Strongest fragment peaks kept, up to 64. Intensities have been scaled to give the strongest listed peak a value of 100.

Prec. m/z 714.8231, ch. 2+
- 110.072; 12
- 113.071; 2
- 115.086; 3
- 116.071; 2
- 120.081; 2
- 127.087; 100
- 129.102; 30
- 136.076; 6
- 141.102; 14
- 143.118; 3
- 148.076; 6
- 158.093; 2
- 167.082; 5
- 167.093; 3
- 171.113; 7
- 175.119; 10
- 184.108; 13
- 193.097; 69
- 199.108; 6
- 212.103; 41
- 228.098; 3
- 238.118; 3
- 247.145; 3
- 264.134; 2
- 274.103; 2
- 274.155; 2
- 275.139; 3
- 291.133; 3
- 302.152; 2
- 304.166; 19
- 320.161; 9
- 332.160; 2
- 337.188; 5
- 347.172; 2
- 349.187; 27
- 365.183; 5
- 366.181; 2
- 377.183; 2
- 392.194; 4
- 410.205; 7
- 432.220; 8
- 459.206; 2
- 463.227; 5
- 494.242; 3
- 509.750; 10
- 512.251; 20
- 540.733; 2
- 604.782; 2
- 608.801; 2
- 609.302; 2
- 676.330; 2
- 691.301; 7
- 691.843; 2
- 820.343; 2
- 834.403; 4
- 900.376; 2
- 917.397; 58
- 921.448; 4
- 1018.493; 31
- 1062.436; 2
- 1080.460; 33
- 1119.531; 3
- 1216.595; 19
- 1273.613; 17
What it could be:
#1 [+57.0215]-YKYPEGSDQER, 85%
#2 anything else, 15%
Chemical formula: C61H89N17O23
Monoisotopic mass: 1427.6317 Da
Precursor error: -0.1 ppm
Bond coverage: 8 of 10
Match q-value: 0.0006
Protein match: Protein-glutamine gamma-glutamyltransferase E (TGM3, Q08188)
Residues: 440-450
Peak labels:
136.076  immonium Y
158.093  y1-NH3+
175.119  y1+
193.097  a1+
274.103  EGS internal
304.166  y2+
332.160  b2-NH3+
349.187  b2+
432.220  y3+
459.206  y8++
494.242  b3-H2O+
512.251  b3+
540.733  y9++
604.782  y10++
609.302  b4+
691.301  y6+
820.343  y7+
900.376  y8-NH3+
917.397  y8+
1080.460  y9+

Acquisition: The biological source of the sample is Homo sapiens. Sample conditions: material: skin stratum corneum (tape strip); clinical group: actinic keratosis lesion. Enzyme used for proteolysis: trypsin. MS instrument: Q Exactive | fragmentation: HCD.